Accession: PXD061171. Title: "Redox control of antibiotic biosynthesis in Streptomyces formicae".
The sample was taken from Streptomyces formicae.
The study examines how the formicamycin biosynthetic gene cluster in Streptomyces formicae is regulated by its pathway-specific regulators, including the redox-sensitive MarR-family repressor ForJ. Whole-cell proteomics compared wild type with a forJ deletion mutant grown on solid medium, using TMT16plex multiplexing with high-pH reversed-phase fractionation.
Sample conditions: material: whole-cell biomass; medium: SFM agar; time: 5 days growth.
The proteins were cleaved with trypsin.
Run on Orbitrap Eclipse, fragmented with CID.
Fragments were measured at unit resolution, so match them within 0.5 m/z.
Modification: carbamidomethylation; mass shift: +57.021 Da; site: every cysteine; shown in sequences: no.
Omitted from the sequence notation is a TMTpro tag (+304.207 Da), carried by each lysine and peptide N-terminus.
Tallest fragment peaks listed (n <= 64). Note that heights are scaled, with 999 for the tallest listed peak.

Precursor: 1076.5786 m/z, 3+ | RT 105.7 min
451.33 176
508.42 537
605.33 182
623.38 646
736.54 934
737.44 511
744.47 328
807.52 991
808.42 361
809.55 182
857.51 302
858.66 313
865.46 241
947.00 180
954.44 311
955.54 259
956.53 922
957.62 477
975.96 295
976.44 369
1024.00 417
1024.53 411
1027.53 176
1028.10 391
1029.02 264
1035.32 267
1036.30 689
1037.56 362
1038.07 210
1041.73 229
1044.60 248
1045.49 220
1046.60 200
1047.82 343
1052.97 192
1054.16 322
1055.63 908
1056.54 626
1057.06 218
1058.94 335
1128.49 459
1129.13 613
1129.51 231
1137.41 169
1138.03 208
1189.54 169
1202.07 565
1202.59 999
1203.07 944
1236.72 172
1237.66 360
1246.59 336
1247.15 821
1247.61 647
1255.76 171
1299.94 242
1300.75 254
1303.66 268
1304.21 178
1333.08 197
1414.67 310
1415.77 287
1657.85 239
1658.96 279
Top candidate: VQVLLVDDLDGGEADETVTFALDGK (almost certain)
Formula: C130[13C]14H233N29[15N]4O49
Calculated mass: 3226.7106 Da
Error: +1.0 ppm
Explained intensity: 37%
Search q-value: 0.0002
Stretches of unproven order: V1-L4, V6-L9, D10-E13, D15-E16
Marked peaks:
ion	m/z
y1	451.33
y2	508.42
y3-H2O	605.33
y3	623.38
y4	736.54
y4 isotope	737.44
b4	744.47
y5	807.52
y5 isotope	808.42
b5	857.51
b14++	865.46
y6	954.44
b17++	1037.56
y7	1055.63
y7 isotope	1056.54
b19++	1138.03
b21++	1246.59
y9	1255.76
b9	1299.94
b22++	1303.66
b13	1657.85
b13 isotope	1658.96